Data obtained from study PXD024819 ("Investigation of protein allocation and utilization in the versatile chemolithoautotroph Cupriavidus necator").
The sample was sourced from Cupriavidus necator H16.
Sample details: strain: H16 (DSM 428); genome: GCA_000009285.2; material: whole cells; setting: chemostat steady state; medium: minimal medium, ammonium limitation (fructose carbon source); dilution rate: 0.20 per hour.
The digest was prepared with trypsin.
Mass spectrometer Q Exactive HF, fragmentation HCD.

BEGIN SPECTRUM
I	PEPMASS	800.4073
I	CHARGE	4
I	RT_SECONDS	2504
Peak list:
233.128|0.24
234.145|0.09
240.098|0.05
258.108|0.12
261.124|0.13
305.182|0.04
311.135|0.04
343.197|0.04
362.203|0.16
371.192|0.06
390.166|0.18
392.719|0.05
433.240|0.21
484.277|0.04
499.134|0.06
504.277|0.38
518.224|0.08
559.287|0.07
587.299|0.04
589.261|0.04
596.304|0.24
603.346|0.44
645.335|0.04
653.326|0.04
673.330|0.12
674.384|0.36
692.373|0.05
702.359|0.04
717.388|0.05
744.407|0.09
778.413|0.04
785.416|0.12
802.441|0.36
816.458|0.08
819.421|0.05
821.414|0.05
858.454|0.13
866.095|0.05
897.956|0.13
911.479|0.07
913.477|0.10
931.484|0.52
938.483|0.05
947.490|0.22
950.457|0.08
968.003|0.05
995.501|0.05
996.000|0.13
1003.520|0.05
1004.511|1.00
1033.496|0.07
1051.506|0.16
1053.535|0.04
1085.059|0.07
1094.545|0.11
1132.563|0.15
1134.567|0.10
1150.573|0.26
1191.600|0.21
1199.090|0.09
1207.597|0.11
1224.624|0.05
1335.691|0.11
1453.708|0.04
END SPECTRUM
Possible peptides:
1. AN[+0.9840]ALLAHEETVGKPGFTGVNPYEQAVAAGASK (95%)
Chemical formula: C141H220N38O47 | Precursor mass error: +0.2 ppm | Bond coverage: 23 of 31 | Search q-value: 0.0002 | Precursor neutral mass: 3197.600 Da | Order taken from the database: A1-A3, A6-H7, P14-G18, S31-K32
Interpreted peaks: 233.128: PY-CO internal; 234.145: y2; 240.098: b3-H2O; 258.108: b3; 261.124: PY internal; 305.182: y3; 343.197: a4; 362.203: y4; 371.192: b4; 390.166: PYE internal; 392.719: y9-H2O²⁺; 433.240: y5; 484.277: b5; 504.277: y6; 518.224: PYEQ internal; 559.287: PGFTGV internal; 587.299: y12-H2O²⁺; 589.261: PYEQA internal; 596.304: y12²⁺; 603.346: y7; 653.326: y13²⁺; 674.384: y8; 692.373: b7; 702.359: b21³⁺; 785.416: y9-NH3; 802.441: y9; 821.414: b8; 866.095: b25³⁺; 897.956: b18²⁺; 913.477: y10-H2O; 931.484: y10; 938.483: b19-H2O²⁺; 947.490: b19²⁺; 950.457: b9; 995.501: b20-H2O²⁺; 996.000: b20-NH3²⁺; 1004.511: b20²⁺; 1033.496: b10-H2O; 1051.506: b10; 1094.545: y11; 1132.563: b11-H2O; 1134.567: b22²⁺; 1150.573: b11; 1191.600: y12; 1199.090: b23²⁺; 1207.597: b12; 1335.691: b13